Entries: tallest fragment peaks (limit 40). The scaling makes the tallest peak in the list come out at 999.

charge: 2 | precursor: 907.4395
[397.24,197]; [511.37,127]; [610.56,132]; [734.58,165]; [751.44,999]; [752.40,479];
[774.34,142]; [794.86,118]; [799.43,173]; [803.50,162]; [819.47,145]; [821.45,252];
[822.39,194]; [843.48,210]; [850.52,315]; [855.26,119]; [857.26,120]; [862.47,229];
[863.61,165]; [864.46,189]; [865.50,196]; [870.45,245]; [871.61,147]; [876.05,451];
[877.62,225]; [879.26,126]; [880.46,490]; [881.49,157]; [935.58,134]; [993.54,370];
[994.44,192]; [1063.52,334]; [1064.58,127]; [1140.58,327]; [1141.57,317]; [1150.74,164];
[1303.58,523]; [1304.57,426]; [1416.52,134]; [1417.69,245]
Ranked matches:
1. DGPQLYM[Oxidation]IEPSGLSYK [confident, 99%]
Modified residues: oxidation on M7
Mass error: +2.2 ppm
Share of listed intensity explained: 52%
Cleavages seen: 6 of 15
Measured neutral mass: 1812.864 Da
Peak labels: {"y(3)": 397.24, "y(7)": 751.44, "y(8)": 880.46, "y(9)": 993.54, "y(10)": 1140.58, "y(11)": 1303.58, "b(5)": 511.37, "b(9)": 1063.52, "b(13)": 1417.69, "y(8)-H2O": 862.47, "b(7)-H2O": 803.50, "b(7) or y(14)++": 821.45, "y(7) isotope": 752.40, "y(8) isotope": 881.49, "y(9) isotope": 994.44, "b(9) isotope": 1064.58}

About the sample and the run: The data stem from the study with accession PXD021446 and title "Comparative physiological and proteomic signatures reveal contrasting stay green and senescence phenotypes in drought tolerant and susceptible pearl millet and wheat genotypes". The study covers Triticum aestivum and [Pennisetum] glaucum subsp. monodii. Sample conditions: extract: total protein, SDS-PAGE pre-fractionated, in-gel tryptic digest. Peptides were produced with trypsin as the protease. Measured on LTQ Orbitrap Elite (CID). Fragments were measured at unit resolution, so match them within 0.5 m/z.